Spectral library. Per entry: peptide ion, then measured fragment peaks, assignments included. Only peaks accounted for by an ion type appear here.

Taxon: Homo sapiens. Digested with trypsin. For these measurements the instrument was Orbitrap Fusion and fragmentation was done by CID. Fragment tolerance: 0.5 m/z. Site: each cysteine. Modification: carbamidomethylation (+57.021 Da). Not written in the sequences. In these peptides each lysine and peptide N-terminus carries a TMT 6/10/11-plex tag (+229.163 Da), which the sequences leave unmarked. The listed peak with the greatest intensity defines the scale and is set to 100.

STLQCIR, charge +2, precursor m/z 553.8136
175.19 14 y1
271.18 7 y2-NH3
288.26 8 y2
289.25 8 a1
317.36 15 b1
418.25 14 b2
431.14 12 y3-NH3
448.23 10 y3
503.32 5 a3
545.04 100 prec-H2O 2+
576.28 12 y4
689.27 13 y5
790.27 26 y6
791.29 14 y6 13C
819.26 54 b5
820.34 9 b5 13C
Certainty: confident

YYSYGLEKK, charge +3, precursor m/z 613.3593
365.31 11 a1
367.44 40 y2 2+
376.30 26 y1
393.31 21 b1
431.87 12 y3 2+
488.50 16 y4 2+
516.99 31 y5 2+
556.45 22 b2
598.51 43 y6 2+
642.00 44 y7 2+
643.36 13 b3
644.47 6 b3 13C
723.66 100 y8 2+
732.04 32 b8 2+
863.28 13 b5
Certainty: confident